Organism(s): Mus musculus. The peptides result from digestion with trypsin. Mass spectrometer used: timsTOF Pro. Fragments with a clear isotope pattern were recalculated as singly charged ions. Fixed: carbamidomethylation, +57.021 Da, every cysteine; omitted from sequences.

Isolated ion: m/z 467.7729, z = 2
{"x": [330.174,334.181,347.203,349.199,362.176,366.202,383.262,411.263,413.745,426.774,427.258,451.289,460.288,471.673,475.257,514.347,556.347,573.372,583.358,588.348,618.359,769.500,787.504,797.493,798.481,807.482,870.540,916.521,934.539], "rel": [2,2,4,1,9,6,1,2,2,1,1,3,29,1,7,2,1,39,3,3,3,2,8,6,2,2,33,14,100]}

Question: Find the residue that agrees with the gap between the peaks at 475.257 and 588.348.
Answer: The peaks are 113.091 apart, matching leucine or isoleucine (L/I) with residue mass 113.084.

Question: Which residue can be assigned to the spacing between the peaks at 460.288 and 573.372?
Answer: The spacing comes out at 113.084. That corresponds to leucine or isoleucine (L/I), residue mass 113.084.

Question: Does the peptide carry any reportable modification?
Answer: Yes: oxidation on M1 and hydroxyisobutyrylation on K2.

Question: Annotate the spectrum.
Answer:
y3	347.203
y4	460.288
y5	573.372
y6	787.504
b2	362.176
b3	475.257
b4	588.348
y3-NH3	330.174
y5-NH3	556.347
y6-H2O	769.500
b3-CH4SO	411.263
a2	334.181
prec	934.539

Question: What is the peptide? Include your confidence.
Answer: M(ox)K(hib)LLTAR, good, 90%

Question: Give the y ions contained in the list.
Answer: y3, y4, y5 and y6.

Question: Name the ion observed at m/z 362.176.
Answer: At m/z 362.176: b2, corresponding to the first 2 residues (MK), charge 1+.

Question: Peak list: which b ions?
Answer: b2, b3 and b4.

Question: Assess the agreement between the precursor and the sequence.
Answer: Theory gives m/z 467.7731; the error is then -0.5 ppm.